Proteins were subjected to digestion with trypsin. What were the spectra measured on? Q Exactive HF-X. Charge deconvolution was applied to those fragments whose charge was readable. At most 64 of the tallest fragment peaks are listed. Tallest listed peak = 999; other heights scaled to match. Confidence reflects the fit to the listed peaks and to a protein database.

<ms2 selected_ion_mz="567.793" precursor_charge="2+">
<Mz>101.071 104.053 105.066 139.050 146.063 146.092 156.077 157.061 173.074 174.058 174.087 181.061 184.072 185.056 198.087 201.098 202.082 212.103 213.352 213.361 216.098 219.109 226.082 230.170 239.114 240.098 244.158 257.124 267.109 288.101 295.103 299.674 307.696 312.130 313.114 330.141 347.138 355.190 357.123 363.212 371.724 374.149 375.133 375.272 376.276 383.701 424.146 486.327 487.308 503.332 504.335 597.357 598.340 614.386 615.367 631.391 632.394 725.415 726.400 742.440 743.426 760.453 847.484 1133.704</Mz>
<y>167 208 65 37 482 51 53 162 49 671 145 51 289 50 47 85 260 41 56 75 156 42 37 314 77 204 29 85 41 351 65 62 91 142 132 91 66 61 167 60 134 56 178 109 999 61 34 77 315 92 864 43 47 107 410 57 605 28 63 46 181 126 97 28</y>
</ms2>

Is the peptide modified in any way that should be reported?
Modified: yes (acetylation on the N-terminus and a TMT 6/10/11-plex tag on K7).

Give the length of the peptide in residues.
7 amino acid residues.

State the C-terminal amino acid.
K = lysine.

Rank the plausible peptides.
  (+42.01)-MNSQQQK(+229.16) (99%)

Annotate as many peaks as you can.
376.276 (y1), 504.335 (y2), 174.058 (b1), 632.394 (y3), 146.063 (a1), 615.367 (y3-NH3), 288.101 (b2), 487.308 (y2-NH3), 230.170 (cleaved tag), 184.072 (NS-H2O internal), 202.082 (NS internal), 104.053 (immonium M), 743.426 (y4-NH3), 375.133 (b3), 357.123 (b3-H2O), 101.071 (immonium Q), 216.098 (SQ internal), 174.087 (NS-CO internal), 312.130 (NSQ-H2O internal), 760.453 (y4), 614.386 (y3-H2O), 847.484 (y5), 330.141 (NSQ internal), 257.124 (QQ internal), 486.327 (y2-H2O), 347.138 (a3), 198.087 (SQ-H2O internal), 742.440 (y4-H2O)

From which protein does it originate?
Cornifin-A (SPRR1A, P35321), residues 1 to 7.

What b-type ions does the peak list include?
b1, b2 and b3.